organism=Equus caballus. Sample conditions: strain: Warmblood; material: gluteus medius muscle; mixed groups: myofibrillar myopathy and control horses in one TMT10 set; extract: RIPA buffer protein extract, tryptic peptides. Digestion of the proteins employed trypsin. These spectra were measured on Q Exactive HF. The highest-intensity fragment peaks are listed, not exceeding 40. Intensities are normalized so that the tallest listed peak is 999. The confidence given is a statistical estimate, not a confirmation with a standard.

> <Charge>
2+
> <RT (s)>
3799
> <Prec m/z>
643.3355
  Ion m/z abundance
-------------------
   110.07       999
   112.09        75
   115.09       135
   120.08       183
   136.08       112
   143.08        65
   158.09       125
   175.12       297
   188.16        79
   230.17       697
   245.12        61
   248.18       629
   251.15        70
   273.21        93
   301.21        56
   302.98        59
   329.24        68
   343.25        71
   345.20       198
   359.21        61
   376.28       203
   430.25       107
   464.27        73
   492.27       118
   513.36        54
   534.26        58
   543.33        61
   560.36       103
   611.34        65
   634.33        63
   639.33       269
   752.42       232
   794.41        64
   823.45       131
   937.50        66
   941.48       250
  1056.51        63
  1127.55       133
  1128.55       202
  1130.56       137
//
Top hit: [TMT6plex]-DFFLANSSR (confident)
Modified residues: a TMT 6/10/11-plex tag on the N-terminus | Formula: C55[13C]4H89N14[15N]O17 | Calculated monoisotopic mass: 1284.6665 Da | From protein: Calpain-1 catalytic subunit (CAPN1, A0A9L0T9Z7) | Neutral mass: 1284.656 Da
Matched peaks: 112.09 (R-NH3 immonium), 120.08 (F immonium), 158.09 (y1-NH3), 175.12 (y1), 230.17 (cleaved tag), 245.12 (y2-NH3), 345.20 (b1), 464.27 (a2), 492.27 (b2), 534.26 (y5), 611.34 (a3), 634.33 (precursor-H2O^2), 639.33 (b3), 752.42 (b4), 794.41 (y7), 823.45 (b5), 937.50 (b6), 941.48 (y8)